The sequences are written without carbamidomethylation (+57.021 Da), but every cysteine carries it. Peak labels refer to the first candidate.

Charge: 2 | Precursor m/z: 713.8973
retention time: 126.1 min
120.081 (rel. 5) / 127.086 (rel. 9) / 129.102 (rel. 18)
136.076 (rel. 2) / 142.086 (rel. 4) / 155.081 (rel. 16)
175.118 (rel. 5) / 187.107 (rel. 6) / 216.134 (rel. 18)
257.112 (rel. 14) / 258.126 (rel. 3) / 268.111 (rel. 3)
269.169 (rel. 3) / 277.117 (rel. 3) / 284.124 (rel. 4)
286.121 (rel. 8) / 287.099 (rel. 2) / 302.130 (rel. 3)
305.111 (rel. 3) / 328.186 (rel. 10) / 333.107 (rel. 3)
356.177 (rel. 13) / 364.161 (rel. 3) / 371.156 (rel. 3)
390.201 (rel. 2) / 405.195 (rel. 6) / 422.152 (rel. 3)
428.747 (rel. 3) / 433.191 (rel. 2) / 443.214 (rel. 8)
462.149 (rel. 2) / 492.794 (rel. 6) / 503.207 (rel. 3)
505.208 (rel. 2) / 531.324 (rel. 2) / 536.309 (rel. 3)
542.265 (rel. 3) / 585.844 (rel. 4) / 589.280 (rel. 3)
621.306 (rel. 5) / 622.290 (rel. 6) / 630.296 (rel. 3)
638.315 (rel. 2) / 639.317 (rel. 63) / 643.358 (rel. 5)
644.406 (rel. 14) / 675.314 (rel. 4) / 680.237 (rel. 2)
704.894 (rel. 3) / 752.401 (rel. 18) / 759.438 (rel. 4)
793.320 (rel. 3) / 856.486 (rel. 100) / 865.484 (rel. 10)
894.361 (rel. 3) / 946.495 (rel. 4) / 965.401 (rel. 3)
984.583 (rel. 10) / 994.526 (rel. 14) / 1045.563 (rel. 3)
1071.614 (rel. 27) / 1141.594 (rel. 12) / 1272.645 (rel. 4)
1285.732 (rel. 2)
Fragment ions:
ion	m/z
b1	142.086
y1	175.118
internal-VS	187.107
internal-SK	216.134
b2	257.112
a3	328.186
b3	356.177
y8^2	428.747
b4	443.214
y9^2	492.794
y5	531.324
y10^2	536.309
y11^2	585.844
y12^2	643.358
y6	644.406
parent-H2O^2	704.894
y7	759.438
y8	856.486
y9	984.583
y10	1071.614
Sequences that fit: {"(ac)-VDVSKPDLTAALR": "firm"}
PTMs: acetylation on the N-terminus
Elemental formula: C62H107N17O21
Calculated monoisotopic mass: 1425.7827 Da
Error: -1.9 ppm
Share of listed intensity explained: 48%
Bond coverage: 9 of 12
Source protein: Vimentin (VIM, P08670)
Location: 258-270
Organism: Homo sapiens
Order not fixed by the main ion series: T9-L12

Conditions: Derived from Homo sapiens. Sample conditions: material: conditioned medium (secretome); treatment: hypoxia (1% oxygen); time: 24 h; medium: serum-free DMEM; method: SILAC (heavy R10/K8 and light R0/K0, mixed 1:1); silac mix: bone tropic heavy, parental light. The technique used to fragment the peptides was HCD.